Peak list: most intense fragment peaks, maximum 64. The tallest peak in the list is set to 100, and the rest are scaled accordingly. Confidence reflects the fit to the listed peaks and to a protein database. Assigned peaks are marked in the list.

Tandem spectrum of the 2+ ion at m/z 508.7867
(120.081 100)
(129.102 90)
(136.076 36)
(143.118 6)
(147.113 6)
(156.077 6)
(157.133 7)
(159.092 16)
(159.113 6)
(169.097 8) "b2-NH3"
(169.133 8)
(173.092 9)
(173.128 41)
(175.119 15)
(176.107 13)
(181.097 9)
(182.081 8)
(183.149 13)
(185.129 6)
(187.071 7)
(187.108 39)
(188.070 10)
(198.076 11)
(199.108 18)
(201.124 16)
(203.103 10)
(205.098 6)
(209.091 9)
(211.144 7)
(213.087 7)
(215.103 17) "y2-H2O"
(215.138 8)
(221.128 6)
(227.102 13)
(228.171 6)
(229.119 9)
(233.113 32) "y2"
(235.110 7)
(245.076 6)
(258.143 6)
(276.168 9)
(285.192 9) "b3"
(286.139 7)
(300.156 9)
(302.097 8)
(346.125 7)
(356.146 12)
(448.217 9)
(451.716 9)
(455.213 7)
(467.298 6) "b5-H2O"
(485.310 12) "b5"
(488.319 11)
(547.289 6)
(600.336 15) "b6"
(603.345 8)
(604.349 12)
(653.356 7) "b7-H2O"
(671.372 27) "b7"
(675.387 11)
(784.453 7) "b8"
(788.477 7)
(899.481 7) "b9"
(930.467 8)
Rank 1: KGVTVDAIDV - very strong
Modifications: none
Chemical formula: C44H77N11O16
Theoretical neutral mass: 1015.5550 Da
Explained intensity: 17%
Observed mass: 1015.559 Da
Peptide ends: one end was not made by the enzyme
Residues the ladder does not order: K1-V3, T4-V5

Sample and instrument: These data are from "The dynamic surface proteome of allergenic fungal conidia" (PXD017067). Recorded for this sample: organism: Alternaria alternata; material: resting conidia. Digestion of the proteins employed trypsin. MS used: Q Exactive.